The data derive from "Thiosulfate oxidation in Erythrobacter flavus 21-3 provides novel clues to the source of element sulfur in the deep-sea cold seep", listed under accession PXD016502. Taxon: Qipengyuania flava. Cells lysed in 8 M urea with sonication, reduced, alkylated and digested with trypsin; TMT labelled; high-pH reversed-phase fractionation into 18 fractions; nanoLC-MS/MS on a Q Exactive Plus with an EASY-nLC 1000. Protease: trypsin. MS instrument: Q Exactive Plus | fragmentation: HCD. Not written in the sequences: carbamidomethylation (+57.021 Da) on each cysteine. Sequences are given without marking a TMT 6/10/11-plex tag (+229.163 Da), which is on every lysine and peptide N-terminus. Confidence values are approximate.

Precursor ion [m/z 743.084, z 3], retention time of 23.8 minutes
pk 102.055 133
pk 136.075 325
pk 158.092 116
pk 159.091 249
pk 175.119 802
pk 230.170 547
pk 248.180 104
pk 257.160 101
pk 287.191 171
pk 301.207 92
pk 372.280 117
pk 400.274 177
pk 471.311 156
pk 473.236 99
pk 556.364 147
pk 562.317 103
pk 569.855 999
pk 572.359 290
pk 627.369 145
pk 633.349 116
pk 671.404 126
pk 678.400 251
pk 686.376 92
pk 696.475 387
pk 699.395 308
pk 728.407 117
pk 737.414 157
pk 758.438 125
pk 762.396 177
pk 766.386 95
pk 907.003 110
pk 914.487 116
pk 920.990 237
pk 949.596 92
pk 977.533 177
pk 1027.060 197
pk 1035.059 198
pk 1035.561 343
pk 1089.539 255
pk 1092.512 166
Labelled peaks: y1+ +R (175.12) | y6+ (696.48) | y10++ (569.86) | y11++ +D (627.37) | y16++ (914.49) | b1+ +G (287.19) | b2+ +I (400.27) | b3+ +A (471.31) | b4+ +T (572.36) | b5+ +W (758.44) | b8+ +SED (1089.54) | b12++ (766.39) | b15++ +PVL (920.99) | b16++ +I (977.53) | b17++ +V (1027.06) | y1-NH3+ (158.09) | y2-NH3+ (257.16) | y8-NH3+ (949.60) | a2+ (372.28) | p-NH3+++ (737.41) | E immonium (102.06) | W immonium (159.09) | intact tag (230.17)
Best candidate: GIATWSEDATNRPVLIVR, 99%
Mods: only the fixed ones; Theoretical neutral mass: 2226.2324 Da; Cleavages seen: 11 of 17; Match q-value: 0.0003; Protein's organism: Qipengyuania flava